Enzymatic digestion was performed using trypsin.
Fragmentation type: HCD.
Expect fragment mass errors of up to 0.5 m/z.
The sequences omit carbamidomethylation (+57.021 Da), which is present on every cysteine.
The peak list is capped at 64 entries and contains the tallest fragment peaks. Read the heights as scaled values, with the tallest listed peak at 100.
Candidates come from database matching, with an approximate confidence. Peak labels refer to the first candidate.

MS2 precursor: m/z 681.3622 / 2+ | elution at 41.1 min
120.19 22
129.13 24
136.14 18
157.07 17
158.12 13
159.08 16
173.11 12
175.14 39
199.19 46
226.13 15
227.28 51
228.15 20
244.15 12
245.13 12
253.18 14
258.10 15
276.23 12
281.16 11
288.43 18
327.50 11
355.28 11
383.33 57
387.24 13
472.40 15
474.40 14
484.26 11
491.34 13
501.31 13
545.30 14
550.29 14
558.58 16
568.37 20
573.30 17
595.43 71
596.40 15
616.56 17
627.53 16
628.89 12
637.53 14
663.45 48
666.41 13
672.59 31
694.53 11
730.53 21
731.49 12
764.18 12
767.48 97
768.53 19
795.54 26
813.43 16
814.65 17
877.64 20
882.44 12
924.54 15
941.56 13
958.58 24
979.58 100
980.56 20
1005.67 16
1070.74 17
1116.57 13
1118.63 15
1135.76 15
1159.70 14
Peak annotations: 136.14: imm Y; 175.14: y1; 199.19: a2; 227.28: b2; 355.28: a3; 383.33: b3; 387.24: y4-NH3; 568.37: y10 2+; 595.43: b5; 596.40: b5 13C; 666.41: b6; 672.59: parent-H2O 2+; 767.48: y7; 768.53: y7 13C; 795.54: b7; 882.44: y8; 941.56: b8-NH3; 958.58: b8; 979.58: y9; 980.56: y9 13C; 1116.57: b10; 1118.63: y10-NH3; 1135.76: y10; 1159.70: a11
Potential peptides:
  LLRPDAEYTGAR (high)
Molecular formula: C59H96N18O19; Theoretical neutral mass: 1360.7099 Da; Precursor mass error: -0.0 ppm; Bonds covered: 9 of 11; Species: Deinococcus radiodurans; Neutral mass: 1360.710 Da